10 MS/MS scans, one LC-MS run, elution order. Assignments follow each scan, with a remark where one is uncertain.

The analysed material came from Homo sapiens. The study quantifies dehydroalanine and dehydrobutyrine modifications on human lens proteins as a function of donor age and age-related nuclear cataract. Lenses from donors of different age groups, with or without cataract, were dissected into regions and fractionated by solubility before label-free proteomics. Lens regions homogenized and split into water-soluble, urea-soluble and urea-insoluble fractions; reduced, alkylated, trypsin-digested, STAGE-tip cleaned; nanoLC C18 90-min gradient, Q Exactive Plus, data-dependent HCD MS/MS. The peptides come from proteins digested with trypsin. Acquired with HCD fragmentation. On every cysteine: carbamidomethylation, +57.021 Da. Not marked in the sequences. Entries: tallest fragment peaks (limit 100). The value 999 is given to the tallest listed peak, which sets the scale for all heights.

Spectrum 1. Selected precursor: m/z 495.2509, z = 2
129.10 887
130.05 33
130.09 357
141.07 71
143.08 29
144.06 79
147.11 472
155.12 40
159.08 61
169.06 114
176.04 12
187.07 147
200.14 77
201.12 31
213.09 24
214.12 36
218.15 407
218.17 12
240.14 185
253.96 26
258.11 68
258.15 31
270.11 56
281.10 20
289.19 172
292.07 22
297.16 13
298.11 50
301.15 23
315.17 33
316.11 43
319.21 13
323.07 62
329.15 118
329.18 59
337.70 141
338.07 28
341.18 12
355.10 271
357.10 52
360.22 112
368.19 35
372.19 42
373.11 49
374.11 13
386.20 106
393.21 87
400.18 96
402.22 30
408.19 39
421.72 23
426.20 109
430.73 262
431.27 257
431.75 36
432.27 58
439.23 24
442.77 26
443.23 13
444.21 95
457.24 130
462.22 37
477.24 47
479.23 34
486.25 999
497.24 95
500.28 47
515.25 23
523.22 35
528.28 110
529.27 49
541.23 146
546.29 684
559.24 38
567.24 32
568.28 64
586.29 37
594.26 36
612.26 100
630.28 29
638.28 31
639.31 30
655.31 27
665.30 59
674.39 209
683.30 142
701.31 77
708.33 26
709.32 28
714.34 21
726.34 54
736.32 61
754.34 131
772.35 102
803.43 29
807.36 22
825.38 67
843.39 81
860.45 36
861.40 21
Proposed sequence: EGEKDAAAAK
Match confidence: 0.99
Runners-up: none found
Theoretical neutral mass: 988.4825 Da
Explained intensity: 74%
Organism: Homo sapiens
Stretches of unproven order: none
Ion assignments: 486.25 [prec-H2O^2] | 129.10 [y(1)-H2O] | 546.29 [y(6)] | 147.11 [y(1)] | 218.15 [y(2)] | 130.09 [y(1)-NH3] | 430.73 [y(9)^2] | 674.39 [y(7)] | 240.14 [int EK-H2O] | 289.19 [y(3)] | 187.07 [b(2)] | 541.23 [b(5)-H2O] | 683.30 [b(7)-H2O] | 337.70 [y(7)^2] | 754.34 [b(8)-H2O] | 329.15 [int DAAA] | 169.06 [b(2)-H2O] | 360.22 [y(4)] | 528.28 [y(6)-H2O] | 426.20 [b(4)-H2O] | 386.20 [int KDAA] | 772.35 [b(8)] | 612.26 [b(6)-H2O] | 444.21 [b(4)] | 393.21 [y(8)-H2O^2] | 843.39 [b(9)] | 701.31 [b(7)] | 200.14 [y(2)-H2O] | 258.11 [int DAA] | 825.38 [b(9)-H2O] | 159.08 [a(2)] | 329.18 [y(7)-NH3^2] | 298.11 [b(3)-H2O] | 316.11 [b(3)] | 559.24 [b(5)] | 860.45 [y(9)] | 214.12 [int AAA] | 315.17 [int GEK] | 258.15 [int EK] | 201.12 [y(2)-NH3] | 402.22 [y(8)^2] | 630.28 [b(6)] | 803.43 [y(8)] | 143.08 [int AA] | 421.72 [y(9)-H2O^2] | 297.16 [int GEK-H2O]

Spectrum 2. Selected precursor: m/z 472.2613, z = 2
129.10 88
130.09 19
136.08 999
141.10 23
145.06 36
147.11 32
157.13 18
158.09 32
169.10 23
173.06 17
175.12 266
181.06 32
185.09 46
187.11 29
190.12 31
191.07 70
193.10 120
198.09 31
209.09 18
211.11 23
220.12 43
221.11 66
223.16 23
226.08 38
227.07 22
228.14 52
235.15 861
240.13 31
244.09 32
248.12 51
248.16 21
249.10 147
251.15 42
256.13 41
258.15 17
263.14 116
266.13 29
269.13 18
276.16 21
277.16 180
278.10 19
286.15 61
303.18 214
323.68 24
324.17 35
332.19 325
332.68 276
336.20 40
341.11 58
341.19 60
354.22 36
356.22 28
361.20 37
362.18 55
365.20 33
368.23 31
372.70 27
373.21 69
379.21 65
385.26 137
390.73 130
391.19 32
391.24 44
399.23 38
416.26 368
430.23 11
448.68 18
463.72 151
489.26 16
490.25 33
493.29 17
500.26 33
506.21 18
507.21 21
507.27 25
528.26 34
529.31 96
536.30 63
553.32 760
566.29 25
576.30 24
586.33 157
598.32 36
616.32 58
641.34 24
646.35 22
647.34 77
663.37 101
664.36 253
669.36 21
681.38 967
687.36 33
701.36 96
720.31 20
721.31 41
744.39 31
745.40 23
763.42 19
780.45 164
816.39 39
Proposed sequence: YVQHLQR
Match confidence: 0.99
Runners-up: none found
Theoretical neutral mass: 942.5035 Da
Explained intensity: 65%
Organism: Homo sapiens
Stretches of unproven order: none
Ion assignments: 136.08 [immonium Y] | 681.38 [y(5)] | 235.15 [a(2)] | 553.32 [y(4)] | 416.26 [y(3)] | 332.68 [y(5)-NH3^2] | 175.12 [y(1)] | 664.36 [y(5)-NH3] | 303.18 [y(2)] | 277.16 [y(4)^2] | 780.45 [y(6)] | 390.73 [y(6)^2] | 263.14 [b(2)] | 379.21 [int QHL] | 536.30 [y(4)-NH3] | 286.15 [y(2)-NH3] | 341.19 [y(5)^2] | 228.14 [int VQ] | 251.15 [int HL] | 399.23 [y(3)-NH3] | 528.26 [b(4)] | 365.20 [int VQH] | 500.26 [a(4)] | 158.09 [y(1)-NH3] | 266.13 [int QH] | 507.27 [int QHLQ] | 641.34 [b(5)] | 223.16 [int HL-CO] | 763.42 [y(6)-NH3]
Likely also present: KTEAPAAPAAQETK (3+, m/z 471.59): 147.11 [y(1)] | 248.16 [y(2)] | 430.23 [b(4)] | 576.30 [y(5)] | 598.32 [b(6)] | 647.34 [y(6)] | 669.36 [b(7)] | 744.39 [y(7)]

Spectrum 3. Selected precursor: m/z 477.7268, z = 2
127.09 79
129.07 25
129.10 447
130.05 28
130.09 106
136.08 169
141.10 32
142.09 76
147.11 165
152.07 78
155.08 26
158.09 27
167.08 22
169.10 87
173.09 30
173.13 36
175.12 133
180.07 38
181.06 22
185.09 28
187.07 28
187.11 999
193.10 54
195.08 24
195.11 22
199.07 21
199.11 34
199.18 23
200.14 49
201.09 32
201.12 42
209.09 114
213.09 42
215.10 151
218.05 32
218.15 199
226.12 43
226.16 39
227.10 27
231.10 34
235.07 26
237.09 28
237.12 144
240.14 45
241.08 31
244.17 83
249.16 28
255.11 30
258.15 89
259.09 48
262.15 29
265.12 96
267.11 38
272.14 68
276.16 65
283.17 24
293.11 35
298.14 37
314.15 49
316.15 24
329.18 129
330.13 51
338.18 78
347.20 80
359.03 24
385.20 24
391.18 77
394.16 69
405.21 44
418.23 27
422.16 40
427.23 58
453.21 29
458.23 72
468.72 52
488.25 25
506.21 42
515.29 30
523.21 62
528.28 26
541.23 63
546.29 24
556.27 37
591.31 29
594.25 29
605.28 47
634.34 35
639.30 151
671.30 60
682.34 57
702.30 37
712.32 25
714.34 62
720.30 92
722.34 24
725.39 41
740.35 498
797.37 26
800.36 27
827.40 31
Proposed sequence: DVTYEEAK
Match confidence: 0.75
Runners-up: anything else, probability 0.25
Ion assignments: 187.11 [a(2)] | 740.35 [y(6)] | 129.10 [y(1)-H2O] | 218.15 [y(2)] | 136.08 [immonium Y] | 147.11 [y(1)] | 215.10 [b(2)] | 639.30 [y(5)] | 237.12 [int TY-CO] | 329.18 [y(3)-H2O] | 130.09 [y(1)-NH3] | 265.12 [int TY] | 347.20 [y(3)] | 458.23 [y(4)-H2O] | 394.16 [int TYE] | 523.21 [int TYEE] | 468.72 [prec-H2O^2] | 330.13 [int EEA] | 200.14 [y(2)-H2O] | 259.09 [int EE] | 201.12 [y(2)-NH3] | 422.16 [int YEE] | 298.14 [b(3)-H2O] | 293.11 [int YE] | 231.10 [int EE-CO] | 201.09 [int EA] | 241.08 [int EE-H2O] | 173.09 [int EA-CO] | 316.15 [b(3)] | 722.34 [y(6)-H2O]

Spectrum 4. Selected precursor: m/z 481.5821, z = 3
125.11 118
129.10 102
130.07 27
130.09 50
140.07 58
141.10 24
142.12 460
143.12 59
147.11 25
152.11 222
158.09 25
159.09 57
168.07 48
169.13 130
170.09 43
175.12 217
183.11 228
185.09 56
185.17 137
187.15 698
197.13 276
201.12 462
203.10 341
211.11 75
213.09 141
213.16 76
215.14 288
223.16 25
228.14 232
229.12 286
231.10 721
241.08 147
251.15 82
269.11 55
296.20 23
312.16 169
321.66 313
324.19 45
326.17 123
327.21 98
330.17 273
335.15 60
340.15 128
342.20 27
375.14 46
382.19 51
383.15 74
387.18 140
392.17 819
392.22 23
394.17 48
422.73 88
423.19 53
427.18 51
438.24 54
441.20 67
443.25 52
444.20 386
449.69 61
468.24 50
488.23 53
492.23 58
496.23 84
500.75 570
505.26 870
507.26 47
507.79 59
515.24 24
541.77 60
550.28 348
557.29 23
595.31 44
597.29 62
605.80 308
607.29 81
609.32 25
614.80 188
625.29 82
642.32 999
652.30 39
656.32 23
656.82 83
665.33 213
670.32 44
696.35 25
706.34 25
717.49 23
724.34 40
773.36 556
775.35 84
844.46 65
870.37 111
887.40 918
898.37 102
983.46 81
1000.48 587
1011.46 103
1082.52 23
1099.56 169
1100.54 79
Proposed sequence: LTEVLNMHLGCR
Match confidence: 0.99
Runners-up: none found
Theoretical neutral mass: 1441.7170 Da
Explained intensity: 78%
Organism: Homo sapiens
Stretches of unproven order: none
Ion assignments: 642.32 [y(5)] | 887.40 [y(7)] | 505.26 [y(4)] | 392.17 [y(3)] | 231.10 [int TE] | 187.15 [a(2)] | 1000.48 [y(8)] | 500.75 [y(8)^2] | 773.36 [y(6)] | 201.12 [int EV-CO] | 444.20 [y(7)^2] | 550.28 [y(9)^2] | 203.10 [int TE-CO] | 321.66 [y(5)^2] | 605.80 [y(10)-H2O^2] | 215.14 [b(2)] | 229.12 [int EV] | 197.13 [b(2)-H2O] | 330.17 [int TEV] | 228.14 [int LN] | 175.12 [y(1)] | 665.33 [y(11)^2] | 614.80 [y(10)^2] | 312.16 [int TEV-H2O] | 1099.56 [y(9)] | 213.09 [int TE-H2O] | 387.18 [y(6)^2] | 185.17 [int VL-CO] | 326.17 [b(3)-H2O] | 870.37 [y(7)-NH3] | 327.21 [int VLN] | 656.82 [y(11)-NH3^2] | 251.15 [int HL] | 625.29 [y(5)-NH3] | 983.46 [y(8)-NH3] | 213.16 [int VL] | 211.11 [int EV-H2O] | 383.15 [int NMH] | 335.15 [y(2)] | 541.77 [y(9)-NH3^2] | 492.23 [y(8)-NH3^2] | 269.11 [int MH] | 488.23 [y(4)-NH3] | 443.25 [b(4)] | 382.19 [int MHL] | 324.19 [int EVL-H2O] | 342.20 [int EVL] | 223.16 [int HL-CO] | 158.09 [y(1)-NH3] | 1082.52 [y(9)-NH3] | 656.32 [y(11)-H2O^2]

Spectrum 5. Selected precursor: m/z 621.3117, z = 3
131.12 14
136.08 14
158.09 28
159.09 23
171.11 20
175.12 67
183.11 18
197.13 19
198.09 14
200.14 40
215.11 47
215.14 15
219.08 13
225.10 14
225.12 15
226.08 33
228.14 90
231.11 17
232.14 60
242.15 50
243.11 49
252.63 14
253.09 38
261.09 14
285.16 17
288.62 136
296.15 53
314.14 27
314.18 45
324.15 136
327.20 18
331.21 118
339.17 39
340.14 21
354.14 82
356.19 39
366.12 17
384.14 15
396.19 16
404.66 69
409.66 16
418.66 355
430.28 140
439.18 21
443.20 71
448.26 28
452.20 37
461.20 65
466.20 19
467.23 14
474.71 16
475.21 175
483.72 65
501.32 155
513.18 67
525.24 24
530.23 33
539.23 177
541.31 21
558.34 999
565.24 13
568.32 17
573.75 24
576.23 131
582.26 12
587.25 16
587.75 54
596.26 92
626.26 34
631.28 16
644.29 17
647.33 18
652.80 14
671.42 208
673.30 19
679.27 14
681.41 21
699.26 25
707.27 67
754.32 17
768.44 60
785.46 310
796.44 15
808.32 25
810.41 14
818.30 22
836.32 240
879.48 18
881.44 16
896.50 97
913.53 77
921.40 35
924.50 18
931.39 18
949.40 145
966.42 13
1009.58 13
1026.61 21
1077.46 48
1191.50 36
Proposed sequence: HWHDMELQNLGAVVGR
Match confidence: 0.99
Runners-up: none found
Theoretical neutral mass: 1860.9053 Da
Explained intensity: 86%
Organism: Homo sapiens
Stretches of unproven order: H1-W2
Ion assignments: 558.34 [y(6)] | 418.66 [b(6)^2] | 785.46 [y(8)] | 836.32 [b(6)] | 671.42 [y(7)] | 539.23 [b(8)^2] | 475.21 [b(7)^2] | 501.32 [y(5)] | 949.40 [b(7)] | 430.28 [y(4)] | 324.15 [b(2)] | 288.62 [b(4)^2] | 576.23 [b(4)] | 331.21 [y(3)] | 896.50 [y(9)-NH3] | 596.26 [b(9)^2] | 228.14 [int NL] | 354.14 [b(5)^2] | 913.53 [y(9)] | 443.20 [b(3)-H2O] | 175.12 [y(1)] | 513.18 [int HDME] | 707.27 [b(5)] | 461.20 [b(3)] | 232.14 [y(2)] | 768.44 [y(8)-NH3] | 587.75 [b(9)-NH3^2] | 296.15 [a(2)] | 242.15 [int LQ] | 243.11 [int QN] | 1077.46 [b(8)] | 215.11 [y(2)-NH3] | 314.18 [y(3)-NH3] | 200.14 [int NL-CO] | 356.19 [int LQN] | 253.09 [int HD] | 1191.50 [b(9)] | 921.40 [a(7)] | 530.23 [b(8)-H2O^2] | 158.09 [y(1)-NH3] | 808.32 [a(6)] | 159.09 [immonium W] | 818.30 [b(6)-H2O] | 541.31 [y(6)-NH3] | 1026.61 [y(10)] | 439.18 [int WHD] | 171.11 [int LG] | 466.20 [b(7)-H2O^2] | 327.20 [int GAVV] | 931.39 [b(7)-H2O] | 231.11 [b(3)^2] | 644.29 [b(10)-NH3^2] | 285.16 [int NLG] | 409.66 [b(6)-H2O^2] | 587.25 [b(9)-H2O^2] | 384.14 [int HDM] | 261.09 [int ME] | 652.80 [b(10)^2] | 225.10 [int HD-CO] | 1009.58 [y(10)-NH3]

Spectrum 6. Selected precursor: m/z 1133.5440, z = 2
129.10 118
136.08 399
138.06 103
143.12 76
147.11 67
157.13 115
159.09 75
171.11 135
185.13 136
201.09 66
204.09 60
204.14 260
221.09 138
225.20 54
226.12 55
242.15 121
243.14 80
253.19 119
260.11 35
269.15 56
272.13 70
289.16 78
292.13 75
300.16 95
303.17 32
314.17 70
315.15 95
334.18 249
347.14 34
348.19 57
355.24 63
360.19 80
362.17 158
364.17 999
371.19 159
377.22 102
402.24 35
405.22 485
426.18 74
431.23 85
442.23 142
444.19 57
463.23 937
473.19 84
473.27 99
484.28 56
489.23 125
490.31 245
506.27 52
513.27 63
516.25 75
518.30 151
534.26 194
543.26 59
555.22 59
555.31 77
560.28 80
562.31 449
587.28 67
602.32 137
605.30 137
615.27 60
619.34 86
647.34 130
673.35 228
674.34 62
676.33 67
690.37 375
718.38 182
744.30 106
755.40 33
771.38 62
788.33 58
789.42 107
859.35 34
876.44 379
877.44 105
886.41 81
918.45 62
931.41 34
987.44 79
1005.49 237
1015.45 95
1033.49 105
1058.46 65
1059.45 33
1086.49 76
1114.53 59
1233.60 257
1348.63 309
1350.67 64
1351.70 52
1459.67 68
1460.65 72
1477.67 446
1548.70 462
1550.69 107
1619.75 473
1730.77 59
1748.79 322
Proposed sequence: ALYGLEAAEDVEEWQVVCGK
Match confidence: 0.99
Runners-up: none found
Theoretical neutral mass: 2265.0623 Da
Explained intensity: 70%
Organism: Homo sapiens
Stretches of unproven order: A1-L2, V11-E12
Ion assignments: 364.17 [y(3)] | 463.23 [y(4)] | 405.22 [b(4)] | 1619.75 [y(14)] | 1548.70 [y(13)] | 562.31 [y(5)] | 1477.67 [y(12)] | 136.08 [immonium Y] | 876.44 [y(7)] | 690.37 [y(6)] | 1748.79 [y(15)] | 1348.63 [y(11)] | 204.14 [y(2)] | 1233.60 [y(10)] | 334.18 [int LYG] | 490.31 [a(5)] | 1005.49 [y(8)] | 718.38 [b(7)] | 371.19 [int GLEA] | 518.30 [b(5)] | 221.09 [int YG] | 185.13 [b(2)] | 171.11 [int GL] | 647.34 [b(6)] | 129.10 [y(1)-H2O] | 157.13 [a(2)] | 789.42 [b(8)] | 1033.49 [b(10)] | 377.22 [a(4)] | 315.15 [int WQ] | 300.16 [int GLE] | 619.34 [a(6)] | 243.14 [int LE] | 143.12 [int GL-CO] | 159.09 [immonium W] | 426.18 [int EWQ-H2O] | 1460.65 [y(12)-NH3] | 314.17 [int LEA] | 272.13 [int EAA] | 147.11 [y(1)] | 201.09 [int EA] | 1730.77 [y(15)-H2O] | 543.26 [int EWQV] | 348.19 [b(3)] | 444.19 [int EWQ] | 260.11 [int VC] | 347.14 [y(3)-NH3]

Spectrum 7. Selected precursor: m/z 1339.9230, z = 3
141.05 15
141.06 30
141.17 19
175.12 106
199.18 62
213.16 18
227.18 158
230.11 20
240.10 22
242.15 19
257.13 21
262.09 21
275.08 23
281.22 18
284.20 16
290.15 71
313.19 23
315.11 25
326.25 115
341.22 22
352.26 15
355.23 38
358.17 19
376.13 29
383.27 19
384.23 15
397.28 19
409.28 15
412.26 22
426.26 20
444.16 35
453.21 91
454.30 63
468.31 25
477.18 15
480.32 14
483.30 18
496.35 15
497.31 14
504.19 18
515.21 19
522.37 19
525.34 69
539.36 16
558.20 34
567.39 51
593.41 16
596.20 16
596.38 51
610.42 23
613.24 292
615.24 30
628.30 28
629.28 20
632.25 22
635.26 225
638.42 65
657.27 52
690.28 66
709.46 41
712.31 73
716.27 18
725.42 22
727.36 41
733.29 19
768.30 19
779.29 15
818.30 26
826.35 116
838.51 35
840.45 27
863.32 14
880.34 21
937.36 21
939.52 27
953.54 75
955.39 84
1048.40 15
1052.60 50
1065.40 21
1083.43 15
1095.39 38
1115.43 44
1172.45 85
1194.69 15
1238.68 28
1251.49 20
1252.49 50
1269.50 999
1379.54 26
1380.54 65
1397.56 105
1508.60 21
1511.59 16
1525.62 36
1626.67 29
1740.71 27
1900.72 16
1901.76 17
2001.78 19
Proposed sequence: ILVLGAAAEDVWGDEQSDFTCNTQQPGCENVCYDR
Match confidence: 0.99
Runners-up: none found
Theoretical neutral mass: 4016.7251 Da
Explained intensity: 77%
Organism: Homo sapiens
Stretches of unproven order: L4-G5, G13-F19, T20-C21
Ion assignments: 1269.50 [y(10)] | 613.24 [y(4)] | 635.26 [y(10)^2] | 227.18 [b(2)] | 826.35 [y(6)] | 326.25 [b(3)] | 175.12 [y(1)] | 1397.56 [y(11)] | 453.21 [y(3)] | 1172.45 [y(9)] | 955.39 [y(7)] | 953.54 [b(10)] | 712.31 [y(5)] | 290.15 [y(2)] | 690.28 [y(11)-H2O^2] | 638.42 [b(7)] | 1380.54 [y(11)-NH3] | 199.18 [a(2)] | 657.27 [int PGCENV] | 567.39 [b(6)] | 1252.49 [y(10)-NH3] | 1052.60 [b(11)] | 1115.43 [y(8)] | 709.46 [b(8)] | 1525.62 [y(12)] | 444.16 [int PGCE] | 838.51 [b(9)] | 558.20 [int PGCEN] | 1626.67 [y(13)] | 376.13 [int TCN] | 1238.68 [b(12)] | 1740.71 [y(14)] | 1379.54 [y(11)-H2O] | 315.11 [int PGC] | 313.19 [int LGAA] | 275.08 [int CN] | 341.22 [int VLGA] | 1508.60 [y(12)-NH3] | 262.09 [int TC] | 257.13 [int QQ] | 230.11 [int TQ] | 1251.49 [y(10)-H2O] | 383.27 [int LVLG] | 242.15 [int LGA] | 358.17 [int TQQ] | 2001.78 [y(16)] | 213.16 [int LV] | 504.19 [int CNTQ] | 496.35 [b(5)] | 477.18 [int TCNT]

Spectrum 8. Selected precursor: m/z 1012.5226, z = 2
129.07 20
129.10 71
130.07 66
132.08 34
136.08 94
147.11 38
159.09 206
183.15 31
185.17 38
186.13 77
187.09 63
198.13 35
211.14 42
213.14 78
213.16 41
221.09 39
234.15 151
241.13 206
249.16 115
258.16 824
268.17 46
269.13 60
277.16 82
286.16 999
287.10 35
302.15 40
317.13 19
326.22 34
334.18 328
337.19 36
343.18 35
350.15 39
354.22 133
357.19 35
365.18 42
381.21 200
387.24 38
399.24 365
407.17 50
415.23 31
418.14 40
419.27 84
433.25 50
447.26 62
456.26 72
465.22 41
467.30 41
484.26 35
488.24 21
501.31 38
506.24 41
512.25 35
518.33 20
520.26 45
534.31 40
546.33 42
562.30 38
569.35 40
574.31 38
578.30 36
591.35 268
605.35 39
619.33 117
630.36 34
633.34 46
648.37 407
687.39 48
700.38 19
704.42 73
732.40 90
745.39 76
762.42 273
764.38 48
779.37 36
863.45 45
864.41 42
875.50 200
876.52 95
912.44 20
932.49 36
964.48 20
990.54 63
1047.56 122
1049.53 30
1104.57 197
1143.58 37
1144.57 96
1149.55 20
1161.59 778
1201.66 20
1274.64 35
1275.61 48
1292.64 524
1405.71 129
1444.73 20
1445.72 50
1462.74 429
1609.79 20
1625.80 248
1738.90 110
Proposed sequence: WVLYGLMGGGDINGPLFSK
Match confidence: 0.99
Runners-up: none found
Theoretical neutral mass: 2023.0237 Da
Explained intensity: 78%
Organism: Homo sapiens
Stretches of unproven order: W1-V2, P15-L16
Ion assignments: 286.16 [b(2)] | 258.16 [a(2)] | 1161.59 [y(12)] | 1292.64 [y(13)] | 1462.74 [y(15)] | 648.37 [y(6)] | 399.24 [b(3)] | 334.18 [int LYG] | 762.42 [y(7)] | 591.35 [y(5)] | 1625.80 [y(16)] | 159.09 [immonium W] | 381.21 [y(3)] | 875.50 [y(8)] | 1104.57 [y(11)] | 234.15 [y(2)] | 1405.71 [y(14)] | 1047.56 [y(10)] | 619.33 [b(5)] | 249.16 [int LY-CO] | 1738.90 [y(17)] | 1144.57 [y(12)-NH3] | 136.08 [immonium Y] | 732.40 [b(6)] | 277.16 [int LY] | 745.39 [y(7)-NH3] | 129.10 [y(1)-H2O] | 990.54 [y(9)] | 447.26 [int LYGL] | 433.25 [int VLYG] | 1445.72 [y(15)-NH3] | 1275.61 [y(13)-NH3] | 268.17 [int GPL] | 863.45 [b(7)] | 211.14 [int PL] | 213.16 [int VL] | 465.22 [int YGLM] | 302.15 [int GLM] | 534.31 [a(4)] | 221.09 [int YG] | 147.11 [y(1)] | 185.17 [int VL-CO] | 562.30 [b(4)] | 1143.58 [y(12)-H2O] | 287.10 [int GGGD] | 630.36 [y(6)-H2O] | 183.15 [int PL-CO] | 415.23 [int GPLF] | 1149.55 [b(11)] | 1444.73 [y(15)-H2O]

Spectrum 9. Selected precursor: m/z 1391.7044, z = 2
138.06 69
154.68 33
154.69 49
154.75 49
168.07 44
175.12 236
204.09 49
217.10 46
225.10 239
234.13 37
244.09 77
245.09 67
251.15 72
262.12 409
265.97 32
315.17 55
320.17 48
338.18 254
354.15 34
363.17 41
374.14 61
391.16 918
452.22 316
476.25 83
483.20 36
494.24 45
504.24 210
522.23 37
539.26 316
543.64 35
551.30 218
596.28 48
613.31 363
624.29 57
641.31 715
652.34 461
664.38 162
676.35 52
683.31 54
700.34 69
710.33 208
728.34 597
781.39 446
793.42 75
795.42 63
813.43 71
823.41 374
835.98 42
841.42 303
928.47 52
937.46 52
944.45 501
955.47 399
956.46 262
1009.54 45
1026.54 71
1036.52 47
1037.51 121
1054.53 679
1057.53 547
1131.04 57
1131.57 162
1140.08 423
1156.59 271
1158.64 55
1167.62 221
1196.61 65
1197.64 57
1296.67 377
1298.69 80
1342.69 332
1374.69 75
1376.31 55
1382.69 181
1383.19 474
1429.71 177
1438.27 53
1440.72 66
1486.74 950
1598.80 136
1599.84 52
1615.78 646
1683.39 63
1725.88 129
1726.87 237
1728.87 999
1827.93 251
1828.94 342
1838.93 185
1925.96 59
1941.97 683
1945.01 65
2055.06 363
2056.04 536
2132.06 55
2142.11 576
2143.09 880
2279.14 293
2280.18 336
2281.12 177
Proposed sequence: FNEIHSLNVLEGSWVLYELSNYR
Match confidence: 0.99
Runners-up: none found
Theoretical neutral mass: 2781.3762 Da
Explained intensity: 80%
Organism: Homo sapiens
Stretches of unproven order: F1-N2
Ion assignments: 1728.87 [y(14)] | 1486.74 [y(12)] | 391.16 [b(3)] | 641.31 [b(5)] | 1941.97 [y(16)] | 1054.53 [b(9)] | 1615.78 [y(13)] | 728.34 [b(6)] | 2142.11 [y(18)] | 1057.53 [y(8)] | 944.45 [y(7)] | 1383.19 [prec-NH3^2] | 652.34 [y(5)] | 781.39 [y(6)] | 1140.08 [y(19)^2] | 262.12 [b(2)] | 955.47 [b(8)] | 1296.67 [b(11)] | 823.41 [b(7)-H2O] | 613.31 [a(5)] | 2055.06 [y(17)] | 1828.94 [y(15) M+1] | 1342.69 [y(10)] | 452.22 [y(3)] | 539.26 [y(4)] | 841.42 [b(7)] | 2279.14 [y(19)] | 1156.59 [y(9)] | 338.18 [y(2)] | 1827.93 [y(15)] | 225.10 [int HS] | 175.12 [y(1)] | 1167.62 [b(10)] | 504.24 [b(4)] | 710.33 [b(6)-H2O] | 1838.93 [b(16)] | 1382.69 [prec-H2O^2] | 1429.71 [y(11)] | 1131.57 [y(19)-NH3^2] | 1725.88 [b(15)] | 1037.51 [b(9)-NH3] | 476.25 [a(4)] | 244.09 [int NE] | 251.15 [int IH] | 1026.54 [a(9)] | 813.43 [a(7)] | 700.34 [a(6)] | 245.09 [b(2)-NH3] | 1440.72 [b(13)] | 1196.61 [y(20)^2] | 374.14 [b(3)-NH3] | 624.29 [b(5)-NH3] | 315.17 [int SLN] | 937.46 [b(8)-H2O] | 320.17 [y(2)-H2O] | 1036.52 [b(9)-H2O] | 494.24 [int NEIH] | 363.17 [a(3)] | 522.23 [y(4)-NH3] | 234.13 [a(2)]

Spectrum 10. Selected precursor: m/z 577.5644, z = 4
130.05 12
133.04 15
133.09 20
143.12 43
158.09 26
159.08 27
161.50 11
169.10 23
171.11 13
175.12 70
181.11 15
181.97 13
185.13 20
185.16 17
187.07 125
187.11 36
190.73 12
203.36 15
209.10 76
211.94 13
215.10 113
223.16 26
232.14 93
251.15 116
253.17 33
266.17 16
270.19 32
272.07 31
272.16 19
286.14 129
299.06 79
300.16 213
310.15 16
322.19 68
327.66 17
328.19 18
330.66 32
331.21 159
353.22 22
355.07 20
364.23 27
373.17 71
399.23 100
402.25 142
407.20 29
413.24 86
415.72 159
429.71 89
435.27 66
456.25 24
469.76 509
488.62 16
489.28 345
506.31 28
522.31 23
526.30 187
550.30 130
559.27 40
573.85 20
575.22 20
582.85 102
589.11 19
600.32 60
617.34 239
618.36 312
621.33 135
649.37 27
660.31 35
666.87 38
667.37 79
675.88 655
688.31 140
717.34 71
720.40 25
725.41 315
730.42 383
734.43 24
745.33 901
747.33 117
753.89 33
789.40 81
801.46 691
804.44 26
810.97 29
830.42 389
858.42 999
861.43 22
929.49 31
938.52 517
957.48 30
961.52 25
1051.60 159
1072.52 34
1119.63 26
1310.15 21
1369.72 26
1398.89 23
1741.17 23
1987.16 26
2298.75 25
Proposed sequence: LRECEGLVDALLHALQSAVGR
Match confidence: 0.99
Runners-up: none found
Theoretical neutral mass: 2306.2165 Da
Explained intensity: 87%
Organism: Homo sapiens
Stretches of unproven order: L1-R2, E3-C4
Ion assignments: 858.42 [b(7)] | 745.33 [b(6)] | 801.46 [y(8)] | 675.88 [y(13)^2] | 938.52 [y(9)] | 469.76 [y(9)^2] | 830.42 [a(7)] | 730.42 [y(7)] | 489.28 [y(5)] | 725.41 [y(14)^2] | 618.36 [y(12)^2] | 617.34 [y(6)] | 300.16 [int EGL] | 526.30 [y(10)^2] | 331.21 [y(3)] | 1051.60 [y(10)] | 402.25 [y(4)] | 688.31 [b(5)] | 286.14 [int VDA] | 187.07 [int EG] | 251.15 [int LH] | 215.10 [int VD] | 582.85 [y(11)^2] | 399.23 [int EGLV] | 232.14 [y(2)] | 429.71 [b(7)^2] | 413.24 [int DALL] | 789.40 [b(14)^2] | 667.37 [y(13)-NH3^2] | 209.10 [int HA] | 717.34 [a(6)] | 373.17 [b(6)^2] | 175.12 [y(1)] | 322.19 [int LHA] | 435.27 [int ALLH] | 600.32 [y(6)-NH3] | 143.12 [int GL-CO] | 559.27 [b(4)] | 666.87 [y(13)-H2O^2] | 187.11 [int VD-CO] | 660.31 [a(5)] | 1072.52 [b(9)] | 253.17 [b(2)-NH3] | 753.89 [b(13)^2] | 270.19 [b(2)] | 929.49 [a(8)] | 957.48 [b(8)] | 364.23 [int LLH] | 159.08 [int SA] | 1369.72 [b(12)] | 223.16 [int LH-CO] | 158.09 [y(1)-NH3] | 185.13 [int AL] | 573.85 [y(11)-H2O^2] | 328.19 [int LVD] | 181.11 [int HA-CO] | 133.04 [immonium C(cam)] | 171.11 [int GL]